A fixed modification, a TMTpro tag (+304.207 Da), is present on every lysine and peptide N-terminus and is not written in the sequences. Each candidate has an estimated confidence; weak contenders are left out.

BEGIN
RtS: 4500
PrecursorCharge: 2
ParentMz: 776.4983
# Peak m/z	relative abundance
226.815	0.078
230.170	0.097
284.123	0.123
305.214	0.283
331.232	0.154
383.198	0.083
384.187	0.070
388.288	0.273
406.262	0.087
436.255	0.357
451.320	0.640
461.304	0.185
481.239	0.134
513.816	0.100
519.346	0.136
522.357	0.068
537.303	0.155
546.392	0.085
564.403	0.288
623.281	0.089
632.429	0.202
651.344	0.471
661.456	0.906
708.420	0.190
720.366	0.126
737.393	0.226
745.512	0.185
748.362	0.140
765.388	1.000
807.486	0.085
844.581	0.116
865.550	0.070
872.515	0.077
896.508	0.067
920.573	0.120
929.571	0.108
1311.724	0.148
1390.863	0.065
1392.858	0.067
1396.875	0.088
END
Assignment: TLILVGEAK
Probability: 99%
Not ruled out: none
Modifications: only the fixed ones | Elemental formula: C59[13C]14H128N12[15N]4O19 | Calculated mass: 1550.9893 Da | Mass error: -4.7 ppm | Bond coverage: 7 of 8 | Protein match: UDP-N-acetylmuramoylalanine--D-glutamate ligase (murD, Q6MIF8) | Location: 388-396 | Precursor neutral mass: 1550.982 Da | Order not fixed by the main ion series: G6-E7
Peak assignments:
451.320	y1
522.357	y2
708.420	y4
807.486	y5
920.573	y6
406.262	b1
519.346	b2
632.429	b3
745.512	b4
844.581	b5
305.214	tag ion
Probable co-eluting peptide: MTNNPPSAQIKPGEYGFPLK, 4+, precursor 776.19. Ions: b2 537.303, y2 564.403, b3 651.344, y3 661.456, b4 765.388, y5 865.550, y9 1311.724

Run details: Sample: Bdellovibrio bacteriovorus HD100. The protease here was trypsin. Instrument for these spectra: Orbitrap Fusion Lumos.